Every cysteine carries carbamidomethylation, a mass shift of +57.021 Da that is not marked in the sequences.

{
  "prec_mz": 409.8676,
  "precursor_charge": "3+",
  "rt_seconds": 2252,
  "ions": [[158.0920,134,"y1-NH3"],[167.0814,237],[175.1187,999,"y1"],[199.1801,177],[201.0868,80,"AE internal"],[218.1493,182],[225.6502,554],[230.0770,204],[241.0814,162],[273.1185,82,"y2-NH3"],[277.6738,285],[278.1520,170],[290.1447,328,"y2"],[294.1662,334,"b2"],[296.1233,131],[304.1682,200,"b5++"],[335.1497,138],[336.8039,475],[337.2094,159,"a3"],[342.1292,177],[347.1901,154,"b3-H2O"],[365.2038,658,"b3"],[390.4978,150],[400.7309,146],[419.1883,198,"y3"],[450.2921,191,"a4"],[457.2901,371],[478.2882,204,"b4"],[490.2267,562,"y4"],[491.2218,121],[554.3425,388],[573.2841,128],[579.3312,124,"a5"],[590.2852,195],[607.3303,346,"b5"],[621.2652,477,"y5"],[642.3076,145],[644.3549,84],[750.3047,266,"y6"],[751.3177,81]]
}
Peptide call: RHAIEMAEDR [very high]
Theoretical neutral mass: 1226.5826 Da; Intensity explained: 54%; Source protein: Carbamoyl phosphate synthase large chain (carB, Q5LUX9); Position in protein: 120-129; Species: Ruegeria pomeroyi

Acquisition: The study covers Alteromonas macleodii and Ruegeria pomeroyi DSS-3. Sample conditions: strain: DSS-3; material: cells; medium: acetate. Enzyme used for proteolysis: trypsin. The instrument was Orbitrap Fusion.